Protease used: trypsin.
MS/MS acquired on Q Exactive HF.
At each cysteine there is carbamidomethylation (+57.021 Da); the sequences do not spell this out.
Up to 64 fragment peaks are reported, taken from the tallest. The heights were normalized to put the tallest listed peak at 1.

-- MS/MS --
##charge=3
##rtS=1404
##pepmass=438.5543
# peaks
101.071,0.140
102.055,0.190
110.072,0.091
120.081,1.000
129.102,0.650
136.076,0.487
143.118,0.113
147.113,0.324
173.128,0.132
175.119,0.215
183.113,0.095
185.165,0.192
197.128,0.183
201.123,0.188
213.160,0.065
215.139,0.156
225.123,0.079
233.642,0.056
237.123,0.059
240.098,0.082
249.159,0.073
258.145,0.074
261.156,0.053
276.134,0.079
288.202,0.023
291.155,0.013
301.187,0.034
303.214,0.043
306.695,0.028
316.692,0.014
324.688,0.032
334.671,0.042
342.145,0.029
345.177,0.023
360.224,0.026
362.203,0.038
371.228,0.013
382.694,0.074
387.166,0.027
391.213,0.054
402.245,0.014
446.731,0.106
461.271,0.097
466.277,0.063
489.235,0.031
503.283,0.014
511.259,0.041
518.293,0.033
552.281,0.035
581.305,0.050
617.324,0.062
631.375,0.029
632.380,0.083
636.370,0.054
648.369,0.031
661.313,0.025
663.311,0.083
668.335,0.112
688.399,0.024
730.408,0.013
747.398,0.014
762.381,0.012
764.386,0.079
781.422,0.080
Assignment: EQFQLSDYKR
Confidence: 0.99
PTMs: none
Share of listed intensity explained: 51%
Bonds covered: 6 of 9
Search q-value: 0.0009
Neutral mass: 1312.641 Da
Residues the ladder does not order: E1-Q4
Marked peaks: 101.071 [Imm-Q], 102.055 [a(1)], 120.081 [Imm-F], 136.076 [Imm-Y], 173.128 [int. LS-CO], 175.119 [y(1)], 183.113 [int. LS-H2O], 201.123 [int. LS], 233.642 [y(3)^2], 240.098 [b(2)-H2O], 276.134 [int. QF], 291.155 [y(4)^2], 303.214 [y(2)], 334.671 [y(5)^2], 387.166 [b(3)-H2O], 391.213 [y(6)^2], 446.731 [y(7)-NH3^2], 466.277 [y(3)], 581.305 [y(4)], 668.335 [y(5)], 764.386 [y(6)-NH3], 781.422 [y(6)]